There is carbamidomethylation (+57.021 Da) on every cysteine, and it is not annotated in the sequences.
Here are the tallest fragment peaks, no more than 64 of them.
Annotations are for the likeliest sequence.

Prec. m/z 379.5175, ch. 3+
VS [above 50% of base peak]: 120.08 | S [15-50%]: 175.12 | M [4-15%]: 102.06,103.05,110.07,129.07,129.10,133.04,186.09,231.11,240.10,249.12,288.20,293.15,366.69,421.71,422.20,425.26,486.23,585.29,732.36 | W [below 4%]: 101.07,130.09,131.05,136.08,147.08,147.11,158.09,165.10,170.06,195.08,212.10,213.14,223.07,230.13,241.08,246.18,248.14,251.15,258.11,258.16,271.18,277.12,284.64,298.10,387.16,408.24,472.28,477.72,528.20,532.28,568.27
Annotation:
101.07: imm(Q)
102.06: imm(E)
110.07: imm(H)
120.08: imm(F)
133.04: imm(C(cam))
158.09: y1-NH3
175.12: y1
213.14: y3++
249.12: a2
251.15: internal HL
271.18: y2-NH3
277.12: b2
284.64: y4-NH3++
288.20: y2
293.15: y4++
298.10: internal CH
366.69: y5++
387.16: b3-H2O
408.24: y3-NH3
422.20: y6-NH3++
425.26: y3
486.23: y7-H2O++
568.27: y4-NH3
585.29: y4
732.36: y5
Peptide call: FEQFCHLR
Certainty: secure
Other candidates: none close
Modified residues: only the fixed ones
Monoisotopic mass: 1135.5233 Da
Error: +6.5 ppm
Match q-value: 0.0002
Protein match: Insulin receptor substrate 4 (IRS4, O14654)
Position in protein: 377-384
Observed mass: 1135.531 Da
Residues the ladder does not order: F1-E2

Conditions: The material is from Homo sapiens. Proteins were digested with trypsin. For these measurements the instrument was Q Exactive and fragmentation was done by HCD.